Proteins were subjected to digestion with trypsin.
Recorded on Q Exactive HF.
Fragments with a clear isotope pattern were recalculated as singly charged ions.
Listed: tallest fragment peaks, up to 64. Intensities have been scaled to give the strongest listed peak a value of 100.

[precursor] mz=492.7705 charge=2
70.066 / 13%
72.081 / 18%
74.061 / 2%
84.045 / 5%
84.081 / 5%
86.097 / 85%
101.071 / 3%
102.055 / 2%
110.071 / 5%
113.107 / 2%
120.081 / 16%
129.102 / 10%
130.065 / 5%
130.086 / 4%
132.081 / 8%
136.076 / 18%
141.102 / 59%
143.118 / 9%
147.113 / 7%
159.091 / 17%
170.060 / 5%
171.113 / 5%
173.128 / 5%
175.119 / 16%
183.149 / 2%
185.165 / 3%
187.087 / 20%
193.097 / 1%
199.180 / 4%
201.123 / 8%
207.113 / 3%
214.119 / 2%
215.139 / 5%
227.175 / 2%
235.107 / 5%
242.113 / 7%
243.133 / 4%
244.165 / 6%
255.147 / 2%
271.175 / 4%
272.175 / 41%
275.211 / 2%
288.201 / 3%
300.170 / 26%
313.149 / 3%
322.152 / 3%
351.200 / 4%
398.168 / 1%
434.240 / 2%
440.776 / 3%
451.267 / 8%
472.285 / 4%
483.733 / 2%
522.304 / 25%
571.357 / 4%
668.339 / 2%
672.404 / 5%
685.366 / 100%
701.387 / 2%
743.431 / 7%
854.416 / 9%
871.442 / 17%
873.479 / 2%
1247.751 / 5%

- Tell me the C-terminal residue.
  R, that is, arginine.

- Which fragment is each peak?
  86.097 [imm(L/I)] | 136.076 [imm(Y)] | 159.091 [imm(W)] | 175.119 [y1] | 207.113 [internal YA-CO] | 235.107 [internal YA] | 271.175 [y2-NH3] | 272.175 [a2] | 288.201 [y2] | 300.170 [b2] | 398.168 [internal YAY] | 434.240 [y3-NH3] | 451.267 [y3] | 522.304 [y4] | 668.339 [y5-NH3] | 685.366 [y5] | 854.416 [y6-NH3] | 871.442 [y6]

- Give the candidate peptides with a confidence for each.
  LWYAYLR
Conf.: 99%
Also possible: -

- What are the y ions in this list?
  y1, y2, y3, y4, y5 and y6.

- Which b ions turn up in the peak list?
  b2.

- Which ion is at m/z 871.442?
  mz=871.442; ion=y6; description=the last 6 residues (WYAYLR), charge 1+